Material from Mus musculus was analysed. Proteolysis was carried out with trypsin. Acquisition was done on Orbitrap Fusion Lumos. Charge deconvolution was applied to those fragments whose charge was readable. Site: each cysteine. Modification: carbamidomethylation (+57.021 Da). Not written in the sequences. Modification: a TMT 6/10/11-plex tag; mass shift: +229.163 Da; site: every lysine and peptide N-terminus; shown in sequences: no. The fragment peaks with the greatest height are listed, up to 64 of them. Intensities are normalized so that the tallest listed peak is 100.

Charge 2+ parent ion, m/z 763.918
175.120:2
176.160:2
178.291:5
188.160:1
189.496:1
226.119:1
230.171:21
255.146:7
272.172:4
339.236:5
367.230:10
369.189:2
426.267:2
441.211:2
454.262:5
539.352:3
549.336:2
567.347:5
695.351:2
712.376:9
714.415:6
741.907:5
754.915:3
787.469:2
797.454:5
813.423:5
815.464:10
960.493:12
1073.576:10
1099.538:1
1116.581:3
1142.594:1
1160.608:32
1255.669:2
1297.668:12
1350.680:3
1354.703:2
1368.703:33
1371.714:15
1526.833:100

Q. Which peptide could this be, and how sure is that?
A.
1. HSIFTPQTNPR - high, 99%

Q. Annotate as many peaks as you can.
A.
- 175.12: y(1)
- 226.12: int. PQ
- 230.17: tag ion
- 255.15: y(2)-17
- 272.17: y(2)
- 339.24: a(1)
- 367.23: b(1)
- 369.19: y(3)-17
- 426.27: a(2)
- 441.21: int. PQTN
- 454.26: b(2)
- 539.35: a(3)
- 549.34: b(3)-18
- 567.35: b(3)
- 695.35: y(6)-17
- 712.38: y(6)
- 714.42: b(4)
- 754.92: precursor-18^2
- 787.47: a(5)
- 797.45: b(5)-18
- 813.42: y(7)
- 815.46: b(5)
- 960.49: y(8)
- 1073.58: y(9)
- 1142.59: y(10)-18
- 1160.61: y(10)
- 1255.67: b(9)
- 1526.83: precursor

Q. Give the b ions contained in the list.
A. b1, b2, b3, b4, b5 and b9.

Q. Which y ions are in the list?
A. y1, y2, y6, y7, y8, y9 and y10.

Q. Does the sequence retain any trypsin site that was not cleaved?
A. Zero.

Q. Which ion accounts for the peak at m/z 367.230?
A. Assignment for m/z 367.230: b(1), i.e. the first residue (H), charge 1+.